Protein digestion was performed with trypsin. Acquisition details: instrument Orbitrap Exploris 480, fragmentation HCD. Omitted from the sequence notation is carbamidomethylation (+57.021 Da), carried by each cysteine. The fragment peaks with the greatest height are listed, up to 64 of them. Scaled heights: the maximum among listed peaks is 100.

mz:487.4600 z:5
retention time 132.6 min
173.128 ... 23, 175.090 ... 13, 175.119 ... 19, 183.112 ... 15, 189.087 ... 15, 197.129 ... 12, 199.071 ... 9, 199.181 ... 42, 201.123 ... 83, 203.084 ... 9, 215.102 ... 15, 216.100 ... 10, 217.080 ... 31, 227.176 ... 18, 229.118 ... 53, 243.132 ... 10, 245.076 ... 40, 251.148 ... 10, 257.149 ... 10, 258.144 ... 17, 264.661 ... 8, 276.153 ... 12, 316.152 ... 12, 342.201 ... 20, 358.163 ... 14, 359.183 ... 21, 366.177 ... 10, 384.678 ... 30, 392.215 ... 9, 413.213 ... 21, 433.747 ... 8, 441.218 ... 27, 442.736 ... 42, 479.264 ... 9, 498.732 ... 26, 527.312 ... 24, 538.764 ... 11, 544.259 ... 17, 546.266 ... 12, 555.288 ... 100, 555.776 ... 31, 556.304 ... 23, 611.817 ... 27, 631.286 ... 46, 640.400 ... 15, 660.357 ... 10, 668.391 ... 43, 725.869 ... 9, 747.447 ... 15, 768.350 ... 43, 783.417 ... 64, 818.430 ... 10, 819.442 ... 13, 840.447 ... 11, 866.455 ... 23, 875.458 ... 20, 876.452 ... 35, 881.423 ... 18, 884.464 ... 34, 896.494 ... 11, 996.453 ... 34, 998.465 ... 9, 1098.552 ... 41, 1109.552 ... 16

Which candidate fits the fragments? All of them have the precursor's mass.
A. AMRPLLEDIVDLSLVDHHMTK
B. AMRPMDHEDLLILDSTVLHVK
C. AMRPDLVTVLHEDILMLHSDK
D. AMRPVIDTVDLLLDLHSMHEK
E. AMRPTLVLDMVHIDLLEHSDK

Chosen: D (AMRPVIDTVDLLLDLHSMHEK). Number of matched b and y ions: 5 for A, 2 for B, 9 for C, 22 for D and 3 for E.

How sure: high
Annotation:
| m/z | ion |
|---|---|
| 201.12 | int TV |
| 783.42 | b7 |
| 229.12 | int ID |
| 631.29 | y5 |
| 668.39 | b6 |
| 768.35 | y6 |
| 199.18 | int LL-CO |
| 442.74 | b8^2 |
| 1098.55 | b10 |
| 884.46 | b8 |
| 996.45 | y8 |
| 217.08 | int DT |
| 384.68 | y6^2 |
| 441.22 | y7^2 |
| 611.82 | y10^2 |
| 498.73 | y8^2 |
| 866.46 | b8-H2O |
| 173.13 | int TV-CO |
| 413.21 | y3 |
| 359.18 | b3 |
| 342.20 | int DLL |
| 881.42 | y7 |
| 227.18 | int LL |
| 544.26 | y4 |
| 258.14 | y2-H2O |
| 1109.55 | y9 |
| 183.11 | int TV-H2O |
| 215.10 | int VD |
| 640.40 | a6 |
| 189.09 | int DT-CO |
| 175.09 | a2 |
| 316.15 | y5^2 |
| 276.15 | y2 |
| 546.27 | y9-H2O^2 |
| 197.13 | int PV |
| 366.18 | int DLH |
| 251.15 | int LH |
| 392.22 | b7^2 |
| 199.07 | int DT-H2O |
| 203.08 | b2 |
| 725.87 | y12^2 |
| 479.26 | int LDLH |